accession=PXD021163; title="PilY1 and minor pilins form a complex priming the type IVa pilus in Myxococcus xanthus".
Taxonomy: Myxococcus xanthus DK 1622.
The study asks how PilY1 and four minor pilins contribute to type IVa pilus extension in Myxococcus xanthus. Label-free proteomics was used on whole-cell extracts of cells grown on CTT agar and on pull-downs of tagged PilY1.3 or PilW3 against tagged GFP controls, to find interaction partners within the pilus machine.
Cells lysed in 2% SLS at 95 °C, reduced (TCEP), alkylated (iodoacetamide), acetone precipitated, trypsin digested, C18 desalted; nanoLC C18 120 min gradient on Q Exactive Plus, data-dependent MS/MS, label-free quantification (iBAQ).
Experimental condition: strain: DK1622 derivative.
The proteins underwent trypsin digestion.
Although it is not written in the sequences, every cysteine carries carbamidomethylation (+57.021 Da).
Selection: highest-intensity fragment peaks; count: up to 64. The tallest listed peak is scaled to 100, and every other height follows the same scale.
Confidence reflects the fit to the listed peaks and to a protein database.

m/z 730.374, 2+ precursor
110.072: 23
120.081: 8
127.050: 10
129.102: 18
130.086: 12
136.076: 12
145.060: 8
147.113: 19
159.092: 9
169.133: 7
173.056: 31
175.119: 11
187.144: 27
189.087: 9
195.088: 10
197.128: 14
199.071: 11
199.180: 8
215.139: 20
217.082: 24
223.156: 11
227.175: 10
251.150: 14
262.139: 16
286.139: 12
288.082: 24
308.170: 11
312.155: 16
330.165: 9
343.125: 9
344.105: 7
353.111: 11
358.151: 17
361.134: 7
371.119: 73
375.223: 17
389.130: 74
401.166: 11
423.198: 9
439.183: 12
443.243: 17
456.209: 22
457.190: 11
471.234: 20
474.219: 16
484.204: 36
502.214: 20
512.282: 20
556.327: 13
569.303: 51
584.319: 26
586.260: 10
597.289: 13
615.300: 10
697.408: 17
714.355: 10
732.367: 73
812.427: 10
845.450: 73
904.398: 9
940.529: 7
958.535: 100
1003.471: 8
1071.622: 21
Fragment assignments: y1 147.113; y2 262.139; y3 375.223; y4 512.282; y5 569.303; y6 732.367; y7 845.450; y8 958.535; y9 1071.622; b2 173.056; b3 288.082; b4 389.130; b5 502.214; b6 615.300; y1-H2O 129.102; y1-NH3 130.086; y6-H2O 714.355; y8-H2O 940.529; b4-H2O 371.119; b5-H2O 484.204; b6-H2O 597.289; a2 145.060; a4 361.134; a5 474.219; internal TI-CO 187.144; internal DT-CO 189.087; internal GH 195.088; internal TI-H2O 197.128; internal DT-H2O 199.071; internal IL-CO 199.180; internal TI 215.139; internal DT 217.082; internal HL-CO 223.156; internal IL 227.175; internal HL 251.150; internal GHL 308.170; internal DTI-H2O 312.155; internal DTI 330.165; internal YGH 358.151; internal GHLD 423.198; internal LYGH 471.234; imm H 110.072; imm Y 136.076
Candidates:
1. GDDTILLYGHLDK, probability 99%
Mods: none; Formula: C65H102N16O22; Share of listed intensity explained: 80%; Bond coverage: 11 of 12; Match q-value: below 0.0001; From protein: Peptidase, M20 (Glutamate carboxypeptidase) family (MXAN_0543, Q1DEW1); Species: Myxococcus xanthus